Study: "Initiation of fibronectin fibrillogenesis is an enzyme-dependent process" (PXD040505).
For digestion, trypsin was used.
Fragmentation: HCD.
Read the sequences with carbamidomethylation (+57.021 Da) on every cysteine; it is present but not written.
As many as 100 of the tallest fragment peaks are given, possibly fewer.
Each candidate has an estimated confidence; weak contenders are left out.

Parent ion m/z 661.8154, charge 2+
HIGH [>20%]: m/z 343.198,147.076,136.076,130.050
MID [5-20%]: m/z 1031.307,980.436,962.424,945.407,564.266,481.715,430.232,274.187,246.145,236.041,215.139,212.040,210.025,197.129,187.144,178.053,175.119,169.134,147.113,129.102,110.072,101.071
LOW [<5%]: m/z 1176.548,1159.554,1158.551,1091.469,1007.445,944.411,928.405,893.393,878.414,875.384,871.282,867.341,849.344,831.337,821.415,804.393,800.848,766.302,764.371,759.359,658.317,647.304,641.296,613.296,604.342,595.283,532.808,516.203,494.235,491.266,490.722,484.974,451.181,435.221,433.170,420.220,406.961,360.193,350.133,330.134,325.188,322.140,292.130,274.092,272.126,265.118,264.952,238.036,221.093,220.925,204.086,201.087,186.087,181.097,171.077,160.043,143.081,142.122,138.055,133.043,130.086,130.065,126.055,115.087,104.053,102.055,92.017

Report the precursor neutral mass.
1321.616 Da, the result of (m/z minus 1.00728) times 2.

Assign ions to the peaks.
101.071 imm Q, 102.055 imm E, 130.050 y1-NH3, 136.076 imm Y, 147.076 y1, 187.144 a2, 197.129 b2-H2O, 215.139 b2, 221.093 internal-YG, 246.145 y2, 265.118 internal-TY, 322.140 internal-TYG, 325.188 y3-H2O, 343.198 y3, 350.133 internal-YGE, 360.193 b3-H2O, 430.232 y4, 435.221 b4, 451.181 internal-TYGE, 564.266 b5, 641.296 y7-NH3, 647.304 b6-H2O, 658.317 y7, 759.359 y8, 875.384 b9-H2O, 893.393 b9, 928.405 y10-NH3, 962.424 b10-H2O, 980.436 b10, 1091.469 y11-NH3, 1158.551 b12-H2O, 1176.548 b12

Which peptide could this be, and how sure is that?
ITYGETGGNSPVQ [0.99]

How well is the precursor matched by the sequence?
The calculated m/z equals 661.8148; accordingly, the error equals +0.9 ppm.

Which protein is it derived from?
Fibronectin (FN1, P02751), residues 1571 to 1583.

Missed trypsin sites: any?
No missed cleavages.